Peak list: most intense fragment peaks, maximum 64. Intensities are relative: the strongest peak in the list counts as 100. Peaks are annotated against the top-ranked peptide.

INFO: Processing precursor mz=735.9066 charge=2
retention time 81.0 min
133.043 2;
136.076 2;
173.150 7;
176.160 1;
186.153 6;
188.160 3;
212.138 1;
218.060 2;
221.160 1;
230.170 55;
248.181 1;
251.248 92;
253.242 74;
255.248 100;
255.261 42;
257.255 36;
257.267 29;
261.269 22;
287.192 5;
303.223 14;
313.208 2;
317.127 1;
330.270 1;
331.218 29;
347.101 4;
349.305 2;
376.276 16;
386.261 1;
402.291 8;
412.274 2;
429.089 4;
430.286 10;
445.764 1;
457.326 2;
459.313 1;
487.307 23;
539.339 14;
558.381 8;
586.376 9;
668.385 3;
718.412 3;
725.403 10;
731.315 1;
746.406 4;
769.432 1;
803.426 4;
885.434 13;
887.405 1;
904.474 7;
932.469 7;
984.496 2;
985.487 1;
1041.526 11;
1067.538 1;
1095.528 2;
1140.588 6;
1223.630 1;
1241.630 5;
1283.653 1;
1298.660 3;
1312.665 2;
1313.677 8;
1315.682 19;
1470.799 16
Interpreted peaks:
- y(1), 376.276
- y(2), 539.339
- y(3), 668.385
- y(4), 725.403
- y(5), 885.434
- y(6), 984.496
- y(7), 1041.526
- y(8), 1140.588
- b(1), 331.218
- b(2), 430.286
- b(3), 487.307
- b(4), 586.376
- b(5), 746.406
- b(6), 803.426
- b(7), 932.469
- b(8), 1095.528
- b(2)-H2O, 412.274
- a(1), 303.223
- a(2), 402.291
- a(3), 459.313
- a(4), 558.381
- a(5), 718.412
- a(7), 904.474
- a(8), 1067.538
- prec, 1470.799
- int GVC(cam), 317.127
- int C(cam)GE, 347.101
- immonium C(cam), 133.043
- immonium Y, 136.076
- tag ion, 230.170
Suggested sequence: (tmt)-TVGVC(cam)GEYK(tmt) 0.99
Calculated monoisotopic mass: 1469.7954 Da
Precursor mass error: +2.2 ppm
Intensity explained: 37%
Bond coverage: 8 of 8
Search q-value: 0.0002
From protein: Biliverdin reductase B (A0A3Q2E5V0)
Location: 199-207
Taxon: Cyprinodon variegatus

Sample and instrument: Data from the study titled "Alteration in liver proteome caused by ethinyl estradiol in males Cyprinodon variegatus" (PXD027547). Species sampled: Cyprinodon variegatus. Sample details: run type: fraction series; material: liver; sex: male; TMT mix: 5 ethinyl estradiol 100 ng/L pools and 5 solvent control (DMSO) pools; time: 7 days exposure. The sample was digested using trypsin. MS used: LTQ Orbitrap Elite.